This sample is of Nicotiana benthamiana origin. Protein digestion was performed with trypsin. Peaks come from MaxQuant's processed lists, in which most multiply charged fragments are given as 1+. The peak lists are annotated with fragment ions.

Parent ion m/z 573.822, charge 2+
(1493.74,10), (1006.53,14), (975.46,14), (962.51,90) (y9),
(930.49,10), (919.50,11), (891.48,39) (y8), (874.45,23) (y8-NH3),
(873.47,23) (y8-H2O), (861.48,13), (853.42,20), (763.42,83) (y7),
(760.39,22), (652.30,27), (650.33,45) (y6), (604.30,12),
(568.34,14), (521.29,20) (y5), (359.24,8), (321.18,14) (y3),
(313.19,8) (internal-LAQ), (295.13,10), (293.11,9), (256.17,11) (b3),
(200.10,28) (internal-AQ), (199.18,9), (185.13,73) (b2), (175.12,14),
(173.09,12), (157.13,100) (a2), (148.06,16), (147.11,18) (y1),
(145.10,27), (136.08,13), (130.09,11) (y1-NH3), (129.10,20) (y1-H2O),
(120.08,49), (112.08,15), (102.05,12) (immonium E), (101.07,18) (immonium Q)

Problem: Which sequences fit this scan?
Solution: ALAQLESLSSK
Posterior probability: 99%